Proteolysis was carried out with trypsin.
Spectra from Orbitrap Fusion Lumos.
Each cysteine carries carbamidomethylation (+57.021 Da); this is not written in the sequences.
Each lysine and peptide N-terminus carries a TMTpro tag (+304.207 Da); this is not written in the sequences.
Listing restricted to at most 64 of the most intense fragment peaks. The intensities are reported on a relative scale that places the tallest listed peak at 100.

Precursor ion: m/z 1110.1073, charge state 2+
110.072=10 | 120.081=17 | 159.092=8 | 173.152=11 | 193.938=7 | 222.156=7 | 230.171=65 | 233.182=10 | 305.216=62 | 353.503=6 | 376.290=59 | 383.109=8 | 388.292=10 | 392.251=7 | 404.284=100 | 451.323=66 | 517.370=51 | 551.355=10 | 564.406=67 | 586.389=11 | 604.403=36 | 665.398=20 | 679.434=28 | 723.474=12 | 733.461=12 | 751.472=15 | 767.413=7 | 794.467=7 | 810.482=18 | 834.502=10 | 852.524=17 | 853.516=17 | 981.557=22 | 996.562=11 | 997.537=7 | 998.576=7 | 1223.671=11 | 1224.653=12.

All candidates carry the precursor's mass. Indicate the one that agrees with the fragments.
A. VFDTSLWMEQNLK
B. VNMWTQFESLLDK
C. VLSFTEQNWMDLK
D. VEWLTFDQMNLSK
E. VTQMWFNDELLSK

C.

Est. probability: 99%
Peak annotations: {"404.284": "b1+", "564.406": "y2+", "451.323": "y1+", "305.216": "intact tag", "376.290": "a1+", "517.370": "b2+", "604.403": "b3+", "679.434": "y3+", "981.557": "b6+", "810.482": "y4+", "120.081": "Imm-F", "852.524": "b5+", "751.472": "b4+", "733.461": "b4-H2O+", "723.474": "a4+", "996.562": "y5+", "586.389": "b3-H2O+", "1223.671": "b8+", "834.502": "b5-H2O+", "159.092": "Imm-W"}